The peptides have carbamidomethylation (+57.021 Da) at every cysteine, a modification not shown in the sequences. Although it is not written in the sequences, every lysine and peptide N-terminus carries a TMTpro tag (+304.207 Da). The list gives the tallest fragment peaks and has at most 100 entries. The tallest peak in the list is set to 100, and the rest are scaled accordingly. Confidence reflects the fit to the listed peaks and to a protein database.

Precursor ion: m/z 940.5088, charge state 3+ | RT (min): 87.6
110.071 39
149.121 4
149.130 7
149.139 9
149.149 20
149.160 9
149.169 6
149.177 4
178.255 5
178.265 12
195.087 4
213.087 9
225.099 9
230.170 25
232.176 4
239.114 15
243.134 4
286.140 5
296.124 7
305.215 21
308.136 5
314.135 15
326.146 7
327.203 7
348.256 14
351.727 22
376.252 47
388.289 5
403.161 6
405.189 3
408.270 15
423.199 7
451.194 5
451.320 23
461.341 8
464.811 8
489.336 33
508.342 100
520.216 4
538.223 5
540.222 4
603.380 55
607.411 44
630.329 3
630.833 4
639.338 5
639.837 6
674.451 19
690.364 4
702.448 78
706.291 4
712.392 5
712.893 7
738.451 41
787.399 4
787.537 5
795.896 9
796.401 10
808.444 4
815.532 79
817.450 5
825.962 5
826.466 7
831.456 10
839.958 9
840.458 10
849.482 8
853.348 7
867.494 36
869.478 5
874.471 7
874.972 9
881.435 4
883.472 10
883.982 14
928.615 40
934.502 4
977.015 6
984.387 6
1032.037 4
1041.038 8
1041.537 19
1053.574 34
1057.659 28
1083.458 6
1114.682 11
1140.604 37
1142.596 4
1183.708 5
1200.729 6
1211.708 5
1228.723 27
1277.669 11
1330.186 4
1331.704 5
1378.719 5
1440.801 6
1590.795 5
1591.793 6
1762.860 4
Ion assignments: 110.071 immonium H, 213.087 internal-PD, 225.099 internal-HS, 239.114 internal-TH, 243.134 internal-LE, 296.124 internal-PDT-H2O, 305.215 cleaved tag, 308.136 internal-THS-H2O, 314.135 internal-PDT, 326.146 internal-THS, 327.203 internal-INV, 348.256 a1, 376.252 b1, 403.161 internal-SWE, 451.194 internal-PDTH, 451.320 y1, 461.341 a2, 489.336 b2, 508.342 y2, 538.223 internal-PDTHS, 540.222 internal-HSWE, 603.380 b3, 607.411 y3, 630.329 y8-H2O++, 630.833 y8-H2O++ M+1, 639.338 y8++, 639.837 y8++ M+1, 674.451 a4, 702.448 b4, 738.451 y4, 787.537 a5, 795.896 y11++, 796.401 y11++ M+1, 815.532 b5, 839.958 b13++, 840.458 b13++ M+1, 849.482 y5-H2O, 867.494 y5, 874.471 b14-H2O++, 874.972 b14-H2O++ M+1, 881.435 y13++, 883.472 b14++, 883.982 b14++ M+1, 928.615 b6, 934.502 parent-NH3+++, 1032.037 b16-H2O++, 1041.038 b16++, 1041.537 b16++ M+1, 1053.574 y6, 1057.659 b7, 1114.682 b8, 1140.604 y7, 1200.729 a9, 1211.708 b9-NH3, 1228.723 b9, 1277.669 y8, 1378.719 y9, 1440.801 b11, 1590.795 y11, 1591.793 y11 M+1
Proposed peptide: AINVLLEGNPDTHSWEMVGK via the M+1 peak (90%)
Modified residues: only the fixed ones
Molecular formula: C113[13C]14H202N28[15N]4O37S
Theoretical neutral mass: 2817.4980 Da
Cleavages seen: 18 of 19
Observed mass: 2818.505 Da (M+1 peak)

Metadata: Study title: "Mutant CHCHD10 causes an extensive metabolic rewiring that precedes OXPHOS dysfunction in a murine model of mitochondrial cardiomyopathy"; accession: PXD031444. This sample is of Mus musculus origin. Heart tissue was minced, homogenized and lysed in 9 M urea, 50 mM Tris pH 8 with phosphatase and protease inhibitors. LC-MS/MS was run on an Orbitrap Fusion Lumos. Sample details: material: heart. Enzymatic digestion was performed using trypsin. Instrument: Orbitrap Fusion Lumos, HCD.